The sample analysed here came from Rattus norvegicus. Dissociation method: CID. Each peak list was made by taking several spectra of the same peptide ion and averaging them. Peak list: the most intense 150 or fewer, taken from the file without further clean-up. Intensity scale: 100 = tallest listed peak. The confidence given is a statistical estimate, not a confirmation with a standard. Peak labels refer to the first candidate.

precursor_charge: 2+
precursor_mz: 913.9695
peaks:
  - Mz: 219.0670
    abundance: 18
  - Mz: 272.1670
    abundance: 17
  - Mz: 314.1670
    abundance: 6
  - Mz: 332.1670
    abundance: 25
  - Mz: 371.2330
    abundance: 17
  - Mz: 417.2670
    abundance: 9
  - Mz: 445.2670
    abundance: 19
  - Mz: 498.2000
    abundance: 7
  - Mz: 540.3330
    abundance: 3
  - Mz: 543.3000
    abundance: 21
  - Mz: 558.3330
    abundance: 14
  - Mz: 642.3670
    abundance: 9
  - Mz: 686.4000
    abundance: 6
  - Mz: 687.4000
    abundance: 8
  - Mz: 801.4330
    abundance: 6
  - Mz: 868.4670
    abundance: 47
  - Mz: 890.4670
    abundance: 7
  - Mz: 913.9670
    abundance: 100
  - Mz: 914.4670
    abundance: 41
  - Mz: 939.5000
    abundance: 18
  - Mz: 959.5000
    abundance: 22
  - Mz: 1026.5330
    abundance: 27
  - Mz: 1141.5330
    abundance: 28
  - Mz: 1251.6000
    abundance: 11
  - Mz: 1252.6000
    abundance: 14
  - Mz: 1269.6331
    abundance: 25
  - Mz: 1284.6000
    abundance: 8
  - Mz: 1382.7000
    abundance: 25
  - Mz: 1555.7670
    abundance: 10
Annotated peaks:
272.1670  y(2) +PR
371.2330  y(3) +V
543.3000  y(5) +GD
642.3670  y(6) +V
868.4670  y(8) +PE
939.5000  y(9) +A
1026.5330  y(10) +S
1141.5330  y(11) +D
1269.6331  y(12) +Q
1382.7000  y(13) +L
332.1670  b(3) +SMI
445.2670  b(4) +I
558.3330  b(5) +L
686.4000  b(6) +Q
801.4330  b(7) +D
959.5000  b(9) +SA
1555.7670  b(15)
1251.6000  y(12)-H2O
1252.6000  y(12)-NH3
314.1670  b(3)-H2O
540.3330  b(5)-H2O
913.9670  precursor++
914.4670  precursor++ isotope
Top candidate: SMIILQDSAPEVGDVPR
Reliability: almost certain, 99%
Mods: none
Bond coverage: 11 of 16
Organism: Rattus norvegicus